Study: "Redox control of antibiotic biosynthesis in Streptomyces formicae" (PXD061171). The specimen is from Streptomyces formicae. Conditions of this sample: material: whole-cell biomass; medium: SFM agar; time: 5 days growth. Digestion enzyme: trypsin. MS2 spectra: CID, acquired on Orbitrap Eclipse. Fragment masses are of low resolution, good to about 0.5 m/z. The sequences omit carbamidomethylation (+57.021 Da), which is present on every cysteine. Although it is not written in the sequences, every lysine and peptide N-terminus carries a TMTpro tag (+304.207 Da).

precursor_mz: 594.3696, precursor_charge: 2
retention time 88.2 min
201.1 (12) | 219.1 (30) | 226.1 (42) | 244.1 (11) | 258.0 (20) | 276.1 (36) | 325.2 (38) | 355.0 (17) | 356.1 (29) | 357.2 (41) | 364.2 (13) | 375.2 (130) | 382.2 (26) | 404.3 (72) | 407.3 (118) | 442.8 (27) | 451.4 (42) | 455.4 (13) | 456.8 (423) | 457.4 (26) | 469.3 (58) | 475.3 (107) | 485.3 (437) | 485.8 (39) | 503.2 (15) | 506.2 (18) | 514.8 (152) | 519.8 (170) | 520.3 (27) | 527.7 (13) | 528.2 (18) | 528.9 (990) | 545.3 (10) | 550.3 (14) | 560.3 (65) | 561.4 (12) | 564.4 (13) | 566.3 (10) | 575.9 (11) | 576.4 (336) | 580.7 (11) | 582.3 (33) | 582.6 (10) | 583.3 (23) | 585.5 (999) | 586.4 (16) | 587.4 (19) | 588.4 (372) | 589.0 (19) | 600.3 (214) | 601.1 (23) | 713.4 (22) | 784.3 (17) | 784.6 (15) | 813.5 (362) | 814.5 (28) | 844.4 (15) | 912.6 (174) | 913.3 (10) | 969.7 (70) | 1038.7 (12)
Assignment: VALPQVGSL
Conf.: 0.99
Mods: only the fixed ones
Elemental formula: C48[13C]7H95N11[15N]2O15
Backbone bonds with an ion: 6 of 8
Protein match: Maltose/maltodextrin ABC transporter, substrate binding periplasmic protein MalE (KY5_2223, A0A291Q685)
Organism: Streptomyces formicae
Explained peaks:
m/z 219.1: y(2)
m/z 276.1: y(3)
m/z 357.2: y(4)-H2O
m/z 375.2: y(4)
m/z 404.3: b(1)
m/z 457.4: b(2)-H2O
m/z 475.3: b(2)
m/z 560.3: a(3)
m/z 582.3: y(6)-H2O
m/z 585.5: parent-H2O++
m/z 588.4: b(3)
m/z 600.3: y(6)
m/z 601.1: y(6) isotope
m/z 713.4: y(7)
m/z 813.5: b(5)
m/z 814.5: b(5) isotope
m/z 912.6: b(6)
m/z 969.7: b(7)